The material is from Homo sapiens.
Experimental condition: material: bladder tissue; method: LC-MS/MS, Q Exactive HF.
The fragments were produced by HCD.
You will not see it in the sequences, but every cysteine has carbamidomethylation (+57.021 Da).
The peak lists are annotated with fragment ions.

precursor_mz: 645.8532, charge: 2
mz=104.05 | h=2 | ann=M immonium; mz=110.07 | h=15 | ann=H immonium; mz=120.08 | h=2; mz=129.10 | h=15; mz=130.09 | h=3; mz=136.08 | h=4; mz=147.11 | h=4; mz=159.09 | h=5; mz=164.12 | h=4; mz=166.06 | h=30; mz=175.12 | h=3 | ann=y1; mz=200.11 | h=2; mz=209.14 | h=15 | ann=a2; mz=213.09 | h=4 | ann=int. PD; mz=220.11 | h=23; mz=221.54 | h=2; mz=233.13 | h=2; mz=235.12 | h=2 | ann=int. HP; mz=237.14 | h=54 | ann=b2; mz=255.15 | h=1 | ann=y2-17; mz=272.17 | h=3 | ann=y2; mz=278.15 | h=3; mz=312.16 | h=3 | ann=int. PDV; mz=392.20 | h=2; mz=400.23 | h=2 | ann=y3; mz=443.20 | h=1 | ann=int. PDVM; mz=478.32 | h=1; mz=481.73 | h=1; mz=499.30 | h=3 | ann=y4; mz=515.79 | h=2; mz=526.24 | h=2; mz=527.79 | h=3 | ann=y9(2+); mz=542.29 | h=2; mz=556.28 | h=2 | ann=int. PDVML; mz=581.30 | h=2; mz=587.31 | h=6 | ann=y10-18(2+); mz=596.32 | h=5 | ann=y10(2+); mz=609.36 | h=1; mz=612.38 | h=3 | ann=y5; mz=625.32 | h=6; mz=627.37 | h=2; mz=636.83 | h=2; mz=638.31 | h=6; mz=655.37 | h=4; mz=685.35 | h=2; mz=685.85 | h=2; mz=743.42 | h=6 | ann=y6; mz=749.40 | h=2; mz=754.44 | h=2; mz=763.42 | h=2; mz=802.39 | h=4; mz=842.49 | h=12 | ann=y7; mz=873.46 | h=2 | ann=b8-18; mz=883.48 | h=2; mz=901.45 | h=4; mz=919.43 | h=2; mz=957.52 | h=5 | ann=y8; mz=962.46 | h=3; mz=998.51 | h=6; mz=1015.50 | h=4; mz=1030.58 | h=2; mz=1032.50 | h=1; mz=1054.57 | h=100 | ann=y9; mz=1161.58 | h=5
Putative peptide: VHPDVMLVQPR (very high)
Mods: none
Elemental formula: C57H95N17O15S
Matched intensity: 59%
Backbone bonds with an ion: 10 of 10
Residues whose order the peaks leave open: none